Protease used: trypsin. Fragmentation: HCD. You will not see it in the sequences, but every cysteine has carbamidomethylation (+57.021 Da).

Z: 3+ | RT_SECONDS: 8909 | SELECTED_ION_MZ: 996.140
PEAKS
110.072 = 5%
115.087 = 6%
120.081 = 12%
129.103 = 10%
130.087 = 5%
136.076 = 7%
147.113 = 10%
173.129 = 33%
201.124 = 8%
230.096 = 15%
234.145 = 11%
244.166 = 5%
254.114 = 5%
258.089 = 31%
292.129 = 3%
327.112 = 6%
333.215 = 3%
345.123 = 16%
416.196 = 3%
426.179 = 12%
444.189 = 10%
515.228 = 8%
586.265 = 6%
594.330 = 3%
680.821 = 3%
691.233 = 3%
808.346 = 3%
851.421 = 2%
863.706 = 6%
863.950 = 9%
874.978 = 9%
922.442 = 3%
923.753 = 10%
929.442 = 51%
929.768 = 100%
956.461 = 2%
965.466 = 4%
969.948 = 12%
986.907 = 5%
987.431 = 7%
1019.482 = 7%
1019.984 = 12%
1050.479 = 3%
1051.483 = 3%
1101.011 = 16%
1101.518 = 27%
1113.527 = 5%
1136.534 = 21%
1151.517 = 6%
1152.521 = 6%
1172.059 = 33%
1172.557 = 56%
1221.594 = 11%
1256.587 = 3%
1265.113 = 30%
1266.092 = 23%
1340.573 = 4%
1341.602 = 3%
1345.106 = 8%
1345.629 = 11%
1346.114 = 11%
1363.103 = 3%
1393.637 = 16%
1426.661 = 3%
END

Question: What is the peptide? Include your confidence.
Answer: SIPCSVAAYVPRGSDEGQFNEQNFVSK
Assignment confidence: 99%
Other possibilities: nothing close

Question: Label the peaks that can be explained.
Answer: 147.113 is y1 +K | 234.145 is y2 +S | 333.215 is y3 +V | 594.330 is y5 +NF | 851.421 is y7 +EQ | 965.466 is y8 +N | 1426.661 is y12 | 969.948 is y17 2+ | 1019.482 is y18 2+ +V | 1101.011 is y19 2+ +Y | 1136.534 is y20 2+ +A | 1172.059 is y21 2+ +A | 1221.594 is y22 2+ +V | 1265.113 is y23 2+ +S | 1345.106 is y24 2+ +C | 1393.637 is y25 2+ +P | 201.124 is b2 +SI | 129.103 is y1-H2O | 130.087 is y1-NH3 | 1256.587 is y23-NH3 2+ | 929.442 is b18-NH3 2+ | 173.129 is a2 | 327.112 is int. PCS-H2O | 345.123 is int. PCS | 444.189 is int. PCSV | 515.228 is int. PCSVA | 586.265 is int. PCSVAA | 120.081 is immonium F | 136.076 is immonium Y | 1019.984 is y18 2+ M+1 | 1101.518 is y19 2+ M+1 | 1172.557 is y21 2+ M+1